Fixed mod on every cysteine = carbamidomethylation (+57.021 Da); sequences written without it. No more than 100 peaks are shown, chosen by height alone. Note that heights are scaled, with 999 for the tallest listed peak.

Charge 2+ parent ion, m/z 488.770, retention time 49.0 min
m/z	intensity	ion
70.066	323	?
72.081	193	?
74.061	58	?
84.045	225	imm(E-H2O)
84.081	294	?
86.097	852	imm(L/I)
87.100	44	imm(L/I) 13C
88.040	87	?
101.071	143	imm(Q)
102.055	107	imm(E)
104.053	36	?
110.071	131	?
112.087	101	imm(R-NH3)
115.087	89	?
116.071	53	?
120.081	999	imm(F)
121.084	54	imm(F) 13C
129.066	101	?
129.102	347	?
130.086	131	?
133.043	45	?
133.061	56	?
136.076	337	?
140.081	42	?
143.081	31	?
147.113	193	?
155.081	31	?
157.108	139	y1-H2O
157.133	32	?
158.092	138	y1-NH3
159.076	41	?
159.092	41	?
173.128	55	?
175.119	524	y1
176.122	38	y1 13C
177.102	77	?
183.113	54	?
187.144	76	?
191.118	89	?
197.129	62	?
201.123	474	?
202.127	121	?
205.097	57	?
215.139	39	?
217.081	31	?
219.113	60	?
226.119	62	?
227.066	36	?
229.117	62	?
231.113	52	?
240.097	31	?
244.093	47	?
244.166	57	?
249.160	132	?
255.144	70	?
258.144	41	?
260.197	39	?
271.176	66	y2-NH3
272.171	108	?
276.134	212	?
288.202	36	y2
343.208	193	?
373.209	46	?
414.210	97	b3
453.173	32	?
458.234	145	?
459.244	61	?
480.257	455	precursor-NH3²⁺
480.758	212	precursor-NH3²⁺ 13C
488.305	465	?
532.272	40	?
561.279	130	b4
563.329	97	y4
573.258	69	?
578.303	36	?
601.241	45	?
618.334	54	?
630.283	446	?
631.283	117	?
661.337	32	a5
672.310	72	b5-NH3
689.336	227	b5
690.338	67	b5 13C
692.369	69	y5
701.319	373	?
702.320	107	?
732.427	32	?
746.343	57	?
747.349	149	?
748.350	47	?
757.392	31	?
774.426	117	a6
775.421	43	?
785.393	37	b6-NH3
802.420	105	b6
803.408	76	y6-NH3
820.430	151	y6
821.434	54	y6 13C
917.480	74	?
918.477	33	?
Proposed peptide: RQEFQIR
Match confidence: 99%
PTMs: none | Chemical formula: C42H69N15O12 | Share of listed intensity explained: 42% | Bond coverage: 6 of 6 | Protein match: Kinesin-like protein KIF21B (Kif21b, Q9QXL1) | Location: 794-800 | Precursor neutral mass: 975.525 Da | Order not fixed by the main ion series: none

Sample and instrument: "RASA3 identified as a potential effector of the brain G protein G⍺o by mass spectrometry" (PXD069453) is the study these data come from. The biological material was derived from Mus musculus. The sample: material: whole brain lysate immunoprecipitate; treatment: anti-Gαo IP, GDP; dose: 100 µM nucleotide; extract: gel plug in-gel tryptic digest. Enzymatic digestion was performed using trypsin. Tandem mass spectra were obtained on Q Exactive Plus.